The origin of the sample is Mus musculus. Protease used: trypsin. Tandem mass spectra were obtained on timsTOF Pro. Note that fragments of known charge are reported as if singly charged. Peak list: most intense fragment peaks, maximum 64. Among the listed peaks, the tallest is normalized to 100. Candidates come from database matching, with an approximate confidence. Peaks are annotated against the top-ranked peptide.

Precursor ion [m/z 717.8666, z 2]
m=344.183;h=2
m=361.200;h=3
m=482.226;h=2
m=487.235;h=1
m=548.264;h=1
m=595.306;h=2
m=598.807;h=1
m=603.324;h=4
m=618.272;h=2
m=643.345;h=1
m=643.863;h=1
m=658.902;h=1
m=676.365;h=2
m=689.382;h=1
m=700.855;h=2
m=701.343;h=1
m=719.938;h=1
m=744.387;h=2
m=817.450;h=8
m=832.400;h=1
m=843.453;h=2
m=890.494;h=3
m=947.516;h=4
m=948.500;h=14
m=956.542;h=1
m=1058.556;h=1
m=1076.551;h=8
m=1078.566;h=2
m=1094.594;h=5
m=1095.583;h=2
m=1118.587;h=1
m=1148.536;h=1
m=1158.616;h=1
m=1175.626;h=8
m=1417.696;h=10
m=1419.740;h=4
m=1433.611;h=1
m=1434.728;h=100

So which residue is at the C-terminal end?
Arginine, i.e. R.

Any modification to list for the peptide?
Yes. Reportable: hydroxyisobutyrylation on K6.

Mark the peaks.
ion	m/z
y2 +WR	361.200
y4 +EL	603.324
y5 +K[hydroxyisobutyryl]	817.450
y6 +M	948.500
y7 +Q	1076.551
y8 +V	1175.626
b4	487.235
b5 +M	618.272
b6 +K[hydroxyisobutyryl]	832.400
y7-H2O	1058.556
y8-NH3	1158.616
y9-H2O^2	643.345
prec	1434.728

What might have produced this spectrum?
MQVQMK[hydroxyisobutyryl]ELWR
Confidence in the match: 90%

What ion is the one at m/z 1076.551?
Ion: y7. m/z: 1076.551. Corresponds to the last 7 residues (QMKELWR), charge 1+.

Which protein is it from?
Myosin-14 (Myh14, Q6URW6), residues 1671 to 1680.

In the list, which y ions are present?
y2, y4, y5, y6, y7 and y8.

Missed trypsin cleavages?
The peptide contains none.